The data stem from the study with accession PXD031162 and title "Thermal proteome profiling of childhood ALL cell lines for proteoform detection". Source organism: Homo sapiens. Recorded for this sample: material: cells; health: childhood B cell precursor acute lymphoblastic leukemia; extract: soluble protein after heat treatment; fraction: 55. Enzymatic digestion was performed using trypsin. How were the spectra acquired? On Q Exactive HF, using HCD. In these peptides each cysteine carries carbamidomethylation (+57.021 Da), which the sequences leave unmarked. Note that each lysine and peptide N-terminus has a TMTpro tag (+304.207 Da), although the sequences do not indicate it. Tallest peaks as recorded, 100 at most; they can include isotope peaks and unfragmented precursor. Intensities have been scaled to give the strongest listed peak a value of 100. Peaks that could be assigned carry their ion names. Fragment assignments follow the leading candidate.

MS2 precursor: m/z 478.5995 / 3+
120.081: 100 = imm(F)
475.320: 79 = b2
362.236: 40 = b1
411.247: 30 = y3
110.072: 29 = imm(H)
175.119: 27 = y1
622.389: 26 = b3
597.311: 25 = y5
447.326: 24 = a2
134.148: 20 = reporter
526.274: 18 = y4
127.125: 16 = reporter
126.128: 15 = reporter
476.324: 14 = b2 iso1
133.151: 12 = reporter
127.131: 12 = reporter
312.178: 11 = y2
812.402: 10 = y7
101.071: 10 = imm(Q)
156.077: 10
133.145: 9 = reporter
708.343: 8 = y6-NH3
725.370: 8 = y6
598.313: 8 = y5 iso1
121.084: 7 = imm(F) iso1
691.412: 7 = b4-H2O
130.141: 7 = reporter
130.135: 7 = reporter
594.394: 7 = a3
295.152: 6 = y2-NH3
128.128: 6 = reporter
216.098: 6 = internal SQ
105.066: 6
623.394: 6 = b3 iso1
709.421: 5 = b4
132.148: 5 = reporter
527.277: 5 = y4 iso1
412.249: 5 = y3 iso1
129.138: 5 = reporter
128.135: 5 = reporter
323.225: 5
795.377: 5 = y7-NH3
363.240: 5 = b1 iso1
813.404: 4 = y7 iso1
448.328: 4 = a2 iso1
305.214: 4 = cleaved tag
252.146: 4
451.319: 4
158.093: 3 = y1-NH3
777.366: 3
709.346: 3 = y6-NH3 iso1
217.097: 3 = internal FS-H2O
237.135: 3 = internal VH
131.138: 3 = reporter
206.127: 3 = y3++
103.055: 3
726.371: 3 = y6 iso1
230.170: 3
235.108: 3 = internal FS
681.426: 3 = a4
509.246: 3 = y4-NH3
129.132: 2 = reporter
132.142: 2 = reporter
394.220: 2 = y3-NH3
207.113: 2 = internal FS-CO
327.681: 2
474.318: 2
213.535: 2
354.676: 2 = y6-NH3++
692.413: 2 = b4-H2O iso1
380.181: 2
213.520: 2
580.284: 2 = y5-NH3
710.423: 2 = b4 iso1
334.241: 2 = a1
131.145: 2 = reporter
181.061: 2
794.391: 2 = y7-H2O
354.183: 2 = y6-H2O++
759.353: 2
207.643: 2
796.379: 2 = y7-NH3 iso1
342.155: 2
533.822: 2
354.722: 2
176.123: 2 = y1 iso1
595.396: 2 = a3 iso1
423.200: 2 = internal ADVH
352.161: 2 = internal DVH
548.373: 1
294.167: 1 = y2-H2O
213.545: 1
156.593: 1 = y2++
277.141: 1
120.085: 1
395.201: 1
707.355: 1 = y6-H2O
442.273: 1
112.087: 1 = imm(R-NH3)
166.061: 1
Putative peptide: GIFSQADVHR - 0.99
PTMs: only the fixed ones | Formula: C57[13C]7H101N17[15N]2O18 | Calculated mass: 1432.7748 Da | Error: +1.3 ppm | Matched intensity: 92% | Bond coverage: 9 of 9 | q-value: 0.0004 | Species: Homo sapiens | Observed mass: 1432.777 Da | Order not fixed by the main ion series: none